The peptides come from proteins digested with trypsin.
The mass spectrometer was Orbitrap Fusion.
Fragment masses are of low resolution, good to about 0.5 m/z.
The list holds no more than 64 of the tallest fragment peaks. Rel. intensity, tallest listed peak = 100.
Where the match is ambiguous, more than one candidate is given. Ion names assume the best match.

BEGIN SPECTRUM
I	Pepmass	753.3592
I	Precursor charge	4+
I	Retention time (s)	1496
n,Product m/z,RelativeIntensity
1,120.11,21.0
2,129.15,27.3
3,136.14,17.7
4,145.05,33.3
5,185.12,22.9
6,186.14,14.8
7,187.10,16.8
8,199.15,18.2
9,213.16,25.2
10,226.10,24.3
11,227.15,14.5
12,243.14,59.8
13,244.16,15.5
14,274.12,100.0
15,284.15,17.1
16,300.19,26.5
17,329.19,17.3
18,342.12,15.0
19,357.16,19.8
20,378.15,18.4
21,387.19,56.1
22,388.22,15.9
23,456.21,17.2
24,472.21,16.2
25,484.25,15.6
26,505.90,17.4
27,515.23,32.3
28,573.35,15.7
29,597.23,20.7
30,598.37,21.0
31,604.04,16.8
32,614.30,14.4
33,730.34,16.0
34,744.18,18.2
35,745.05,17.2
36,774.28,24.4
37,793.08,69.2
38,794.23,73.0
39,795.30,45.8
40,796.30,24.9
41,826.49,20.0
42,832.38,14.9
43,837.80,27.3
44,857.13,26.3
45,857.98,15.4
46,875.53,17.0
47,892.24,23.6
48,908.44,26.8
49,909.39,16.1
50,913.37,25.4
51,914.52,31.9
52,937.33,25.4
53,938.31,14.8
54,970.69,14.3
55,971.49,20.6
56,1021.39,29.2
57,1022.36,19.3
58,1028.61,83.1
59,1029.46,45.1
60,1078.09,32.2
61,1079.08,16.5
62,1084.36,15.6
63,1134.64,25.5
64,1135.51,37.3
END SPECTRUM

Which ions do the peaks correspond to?
mz,ion
378.15,y3 +C[Carbamidomethyl]AK
515.23,y4 +H
774.28,y6 +C[Carbamidomethyl]V
937.33,y7 +Y
1084.36,y8 +F
793.08,y13++
857.13,y14++ +K
914.52,y15++ +D
1028.61,y17++ +DL
1078.09,y18++ +V
1135.51,y19++ +N
913.37,y23+++
145.05,b2 +SG
274.12,b3 +E
387.19,b4 +L
597.23,b6-NH3 or y5-NH3
614.30,y5 or b6
120.11,imm F
136.14,imm Y
388.22,b4 iso1
938.31,y7 iso1

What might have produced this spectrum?
SGELINQNVDLDKPGFAQFYC[Carbamidomethyl]VHC[Carbamidomethyl]AK (99%)

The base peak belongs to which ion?
m/z 274.12 is labelled b3, which refers to the first 3 residues (SGE), charge 1+.

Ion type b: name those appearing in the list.
b2, b3 and b4.

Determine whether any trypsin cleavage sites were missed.
Missed sites: 0.

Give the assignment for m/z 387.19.
At m/z 387.19 the ion is b4, which denotes the first 4 residues (SGEL), charge 1+.